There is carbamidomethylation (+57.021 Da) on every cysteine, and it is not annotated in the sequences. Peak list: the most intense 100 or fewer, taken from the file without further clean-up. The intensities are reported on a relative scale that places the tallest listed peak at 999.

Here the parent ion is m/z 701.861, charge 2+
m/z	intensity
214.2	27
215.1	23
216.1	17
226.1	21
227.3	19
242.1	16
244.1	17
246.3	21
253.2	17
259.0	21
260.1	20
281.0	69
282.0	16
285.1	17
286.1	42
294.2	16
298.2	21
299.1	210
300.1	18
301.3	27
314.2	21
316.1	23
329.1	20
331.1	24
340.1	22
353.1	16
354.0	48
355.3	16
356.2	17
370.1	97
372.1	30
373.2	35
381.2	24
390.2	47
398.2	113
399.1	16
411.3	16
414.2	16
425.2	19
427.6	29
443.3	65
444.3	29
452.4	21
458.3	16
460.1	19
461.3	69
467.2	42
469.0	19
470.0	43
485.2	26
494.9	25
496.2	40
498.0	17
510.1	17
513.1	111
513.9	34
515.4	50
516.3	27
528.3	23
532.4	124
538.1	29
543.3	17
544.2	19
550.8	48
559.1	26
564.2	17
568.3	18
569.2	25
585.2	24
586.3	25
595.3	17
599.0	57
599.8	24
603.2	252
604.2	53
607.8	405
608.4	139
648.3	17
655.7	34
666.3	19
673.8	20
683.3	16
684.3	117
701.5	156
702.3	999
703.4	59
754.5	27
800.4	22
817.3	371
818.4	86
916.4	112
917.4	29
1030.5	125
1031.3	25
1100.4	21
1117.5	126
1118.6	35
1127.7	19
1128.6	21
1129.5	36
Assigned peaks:
* 390.2 = y3 +SKR
* 461.3 = y4 +A
* 532.4 = y5 +A
* 603.2 = y6 +A
* 817.3 = y8 +DV
* 916.4 = y9 +V
* 1030.5 = y10 +N
* 1117.5 = y11 +S
* 607.8 = y12^2+ +P
* 286.1 = b3 +GMP
* 1100.4 = b12
* 285.1 = y2-18
* 443.3 = y4-18
* 585.2 = y6-18
* 599.0 = y12-18^2+
* 470.0 = b5-17
* 569.2 = b6-17
* 683.3 = b7-18
* 684.3 = b7-17 or y7-18
* 604.2 = y6 13C
* 818.4 = y8 13C
* 917.4 = y9 13C
* 1031.3 = y10 13C
* 1118.6 = y11 13C
Leading candidate: GMPSNVDVAAASKR
Confidence: 99%
PTMs: none | Calculated monoisotopic mass: 1401.7034 Da | Share of listed intensity explained: 39% | Backbone bonds with an ion: 10 of 13 | Protein: Putative 2-hydroxyacid dehydrogenase YoaD (yoaD, O34815) | Observed mass: 1401.707 Da

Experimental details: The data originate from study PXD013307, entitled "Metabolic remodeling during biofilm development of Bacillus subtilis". Sample source (organism): Bacillus subtilis subsp. subtilis NCIB 3610 = ATCC 6051 = DSM 10. Experimental condition: strain: NCIB 3610; material: pellicle biofilm cells; time: 32 h. Digested with trypsin. The method of fragmentation was HCD. Expect fragment mass errors of up to 0.5 m/z.